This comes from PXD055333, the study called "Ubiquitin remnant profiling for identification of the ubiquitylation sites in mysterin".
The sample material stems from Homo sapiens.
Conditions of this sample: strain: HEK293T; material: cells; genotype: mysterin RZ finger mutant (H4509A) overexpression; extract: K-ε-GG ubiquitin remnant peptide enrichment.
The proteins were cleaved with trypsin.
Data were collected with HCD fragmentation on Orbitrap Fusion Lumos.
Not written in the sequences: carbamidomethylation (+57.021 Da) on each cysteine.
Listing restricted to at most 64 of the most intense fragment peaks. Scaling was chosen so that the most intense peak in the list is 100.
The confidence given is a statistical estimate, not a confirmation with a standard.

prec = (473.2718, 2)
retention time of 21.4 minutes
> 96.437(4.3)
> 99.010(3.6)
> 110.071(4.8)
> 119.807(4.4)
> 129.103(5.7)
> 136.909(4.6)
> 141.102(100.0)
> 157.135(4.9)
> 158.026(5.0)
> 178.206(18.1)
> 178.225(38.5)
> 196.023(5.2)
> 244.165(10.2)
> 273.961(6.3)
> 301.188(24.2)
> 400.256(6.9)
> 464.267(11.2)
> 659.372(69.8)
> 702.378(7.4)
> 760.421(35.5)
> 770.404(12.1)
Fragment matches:
y1-H2O 129.10
y2 244.17
b4 400.26
precursor-H2O²⁺ 464.27
y6 659.37
b7 702.38
y7 760.42
Rank 1: GKTLSSQPK [99%]
PTMs: none; Molecular formula: C40H72N12O14; Calculated monoisotopic mass: 944.5291 Da; Precursor error: -0.1 ppm; Explained intensity: 38%; Bonds covered: 4 of 8; Source protein: Actin filament-associated protein 1 (AFAP1, Q8N556); Location: 527-535; Order not fixed by the main ion series: G1-K2, S5-Q7, P8-K9